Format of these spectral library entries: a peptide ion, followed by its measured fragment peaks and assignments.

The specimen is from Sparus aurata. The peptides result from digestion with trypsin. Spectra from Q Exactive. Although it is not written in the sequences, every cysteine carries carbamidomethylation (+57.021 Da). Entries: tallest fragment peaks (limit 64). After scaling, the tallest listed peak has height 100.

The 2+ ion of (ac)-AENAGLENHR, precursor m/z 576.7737
84.045 , 40 [E-18 immonium] | 84.081 , 87 | 86.061 , 19 [a1] | 86.097 , 67 [L/I immonium]
87.056 , 12 [N immonium] | 92.655 , 19 | 101.071 , 14 | 102.055 , 74 [E immonium]
110.072 , 42 [H immonium] | 114.055 , 56 [b1] | 120.081 , 29 | 129.102 , 71
130.086 , 35 | 133.043 , 22 | 136.076 , 43 | 143.118 , 11
147.113 , 45 | 155.081 , 23 | 158.092 , 26 [y1-17] | 171.149 , 43
173.092 , 10 | 173.128 , 15 | 175.119 , 49 [y1] | 183.112 , 11
186.087 , 13 | 187.144 , 14 | 198.088 , 10 | 201.087 , 11
213.087 , 10 | 226.081 , 31 | 226.119 , 10 | 243.097 , 35 [b2]
244.093 , 33 | 258.145 , 10 | 262.085 , 18 | 282.881 , 9
290.081 , 15 | 312.118 , 10 | 329.145 , 10 [a3] | 355.071 , 14
357.140 , 32 [b3] | 398.706 , 12 [y7^2] | 426.220 , 31 [y3] | 428.177 , 14 [b4]
468.291 , 14 | 473.320 , 11 | 476.721 , 17 | 477.223 , 34
477.261 , 25 | 502.732 , 10 | 503.318 , 13 | 555.264 , 55 [y4]
558.299 , 16 | 668.348 , 22 [y5] | 686.356 , 11 | 725.369 , 100 [y6]
740.356 , 11 | 796.404 , 37 [y7] | 855.384 , 11 | 856.385 , 14
856.463 , 14 | 893.415 , 9 [y8-17] | 910.447 , 13 [y8] | 911.447 , 18
Match confidence: near certain